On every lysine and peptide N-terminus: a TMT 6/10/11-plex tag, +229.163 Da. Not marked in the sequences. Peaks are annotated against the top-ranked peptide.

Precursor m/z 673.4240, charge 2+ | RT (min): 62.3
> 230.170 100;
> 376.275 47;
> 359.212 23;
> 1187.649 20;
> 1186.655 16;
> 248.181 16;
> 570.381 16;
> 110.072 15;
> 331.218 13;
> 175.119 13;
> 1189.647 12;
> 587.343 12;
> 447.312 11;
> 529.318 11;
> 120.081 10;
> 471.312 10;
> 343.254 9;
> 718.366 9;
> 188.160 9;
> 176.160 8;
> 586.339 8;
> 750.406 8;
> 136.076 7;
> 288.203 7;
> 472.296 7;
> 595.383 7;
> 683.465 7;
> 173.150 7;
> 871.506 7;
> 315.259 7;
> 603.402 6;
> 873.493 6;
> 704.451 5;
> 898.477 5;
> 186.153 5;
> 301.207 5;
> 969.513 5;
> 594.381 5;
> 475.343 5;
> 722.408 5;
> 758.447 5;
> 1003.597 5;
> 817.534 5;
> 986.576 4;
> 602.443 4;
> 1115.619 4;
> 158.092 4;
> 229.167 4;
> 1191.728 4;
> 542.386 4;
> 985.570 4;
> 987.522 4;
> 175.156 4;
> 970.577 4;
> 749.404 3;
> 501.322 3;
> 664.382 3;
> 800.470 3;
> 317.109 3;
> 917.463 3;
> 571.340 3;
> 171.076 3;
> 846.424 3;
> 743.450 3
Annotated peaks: y1 (376.275) | y2 (475.343) | y4 (603.402) | y5 (704.451) | y6 (817.534) | y8 (1003.597) | b1 (343.254) | b3 (529.318) | b5 (743.450) | b6 (800.470) | b7 (871.506) | b8 (970.577) | y8-NH3 (986.576) | a1 (315.259) | a3 (501.322) | intact tag (230.170)
Proposed sequence: LGELTGAVK - very high
Elemental formula: C55[13C]8H110N12[15N]2O17
Precursor mass error: -3.6 ppm
Explained intensity: 38%
Protein match: Translocase of inner mitochondrial membrane 44 (TIMM44, A0A9L0RWT6)
Protein positions: 125-133
Protein's organism: Equus caballus
Observed mass: 1344.833 Da
Stretches of unproven order: G2-E3

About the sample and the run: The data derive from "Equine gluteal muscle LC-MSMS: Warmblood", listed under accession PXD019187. Source organism: Equus caballus. The proteins had been digested by trypsin. Run on Q Exactive HF.